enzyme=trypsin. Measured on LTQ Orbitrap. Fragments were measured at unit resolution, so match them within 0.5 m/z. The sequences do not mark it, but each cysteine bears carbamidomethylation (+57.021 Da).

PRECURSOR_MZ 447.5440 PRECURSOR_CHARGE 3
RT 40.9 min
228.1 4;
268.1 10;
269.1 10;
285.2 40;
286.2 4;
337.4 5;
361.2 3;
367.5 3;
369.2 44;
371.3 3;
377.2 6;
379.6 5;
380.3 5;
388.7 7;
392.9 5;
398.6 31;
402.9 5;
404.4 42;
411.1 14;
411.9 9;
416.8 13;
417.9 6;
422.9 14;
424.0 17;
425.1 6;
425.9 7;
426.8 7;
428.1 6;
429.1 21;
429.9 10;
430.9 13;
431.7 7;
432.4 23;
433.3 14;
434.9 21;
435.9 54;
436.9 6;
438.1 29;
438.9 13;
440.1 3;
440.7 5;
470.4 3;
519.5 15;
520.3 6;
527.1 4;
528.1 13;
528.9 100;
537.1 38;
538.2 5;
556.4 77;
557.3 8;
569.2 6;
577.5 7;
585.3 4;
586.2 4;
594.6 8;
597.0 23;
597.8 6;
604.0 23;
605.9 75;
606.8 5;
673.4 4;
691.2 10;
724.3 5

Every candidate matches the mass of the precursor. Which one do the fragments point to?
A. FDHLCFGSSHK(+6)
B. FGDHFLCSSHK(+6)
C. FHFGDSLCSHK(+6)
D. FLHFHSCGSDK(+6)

Option: C; peptide: FHFGDSLCSHK(+6). Counting the matched b and y ions gives 7 for A, 7 for B, 13 for C and 7 for D.

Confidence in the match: 99%
Peak labels: 285.2 (b2), 369.2 (y6++), 377.2 (y3), 398.6 (y10+++), 432.4 (b3), 528.9 (y9++), 537.1 (y4), 538.2 (y4 iso1), 604.0 (b5), 691.2 (b6)